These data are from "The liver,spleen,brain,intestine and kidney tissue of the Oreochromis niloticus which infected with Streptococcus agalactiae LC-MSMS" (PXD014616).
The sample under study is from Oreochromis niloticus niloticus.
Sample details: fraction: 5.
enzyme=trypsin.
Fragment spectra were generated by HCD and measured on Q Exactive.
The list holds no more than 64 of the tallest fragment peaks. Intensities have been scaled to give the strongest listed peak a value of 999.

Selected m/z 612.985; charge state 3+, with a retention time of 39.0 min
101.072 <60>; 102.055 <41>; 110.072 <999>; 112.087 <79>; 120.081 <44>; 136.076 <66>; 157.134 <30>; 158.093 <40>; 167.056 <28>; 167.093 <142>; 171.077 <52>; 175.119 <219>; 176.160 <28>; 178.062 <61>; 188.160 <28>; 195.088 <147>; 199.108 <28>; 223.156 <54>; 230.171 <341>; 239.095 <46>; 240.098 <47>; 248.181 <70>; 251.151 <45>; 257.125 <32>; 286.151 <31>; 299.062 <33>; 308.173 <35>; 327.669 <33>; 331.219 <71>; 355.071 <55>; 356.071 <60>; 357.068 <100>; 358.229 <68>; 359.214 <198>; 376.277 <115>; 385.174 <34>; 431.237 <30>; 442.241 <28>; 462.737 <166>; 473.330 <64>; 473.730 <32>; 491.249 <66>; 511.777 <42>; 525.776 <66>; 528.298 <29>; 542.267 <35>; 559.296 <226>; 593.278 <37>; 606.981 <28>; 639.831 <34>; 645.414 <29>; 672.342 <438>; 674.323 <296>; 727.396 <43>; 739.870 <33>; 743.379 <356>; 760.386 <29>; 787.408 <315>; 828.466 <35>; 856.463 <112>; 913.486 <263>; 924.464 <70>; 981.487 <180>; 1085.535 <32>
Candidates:
1. [TMT6plex]-EPTDAIGHLDQQQR [0.99]
Modified residues: a TMT 6/10/11-plex tag on the N-terminus
Theoretical neutral mass: 1835.9329 Da
Explained intensity: 80%
Cleavages seen: 10 of 13
Neutral mass: 1835.933 Da
Residues whose order the peaks leave open: P2-D4
Ions assigned: [(175.119, "y1"), (431.237, "y3"), (559.296, "y4"), (674.323, "y5"), (787.408, "y6"), (924.464, "y7"), (462.737, "y7++"), (981.487, "y8"), (491.249, "y8++"), (739.870, "y13++"), (359.214, "b1"), (672.342, "b4"), (743.379, "b5"), (856.463, "b6"), (913.486, "b7"), (525.776, "b8++"), (639.831, "b10++"), (158.093, "y1-NH3"), (286.151, "y2-NH3"), (542.267, "y4-NH3"), (331.219, "a1"), (828.466, "a6"), (606.981, "p-H2O+++"), (167.093, "internal GH-CO"), (195.088, "internal GH"), (199.108, "internal PT"), (223.156, "internal HL-CO"), (251.151, "internal HL"), (257.125, "internal QQ"), (308.173, "internal IGH"), (385.174, "internal PTDA"), (101.072, "Imm-Q"), (102.055, "Imm-E"), (110.072, "Imm-H"), (112.087, "Imm-R-NH3"), (230.171, "tag ion")]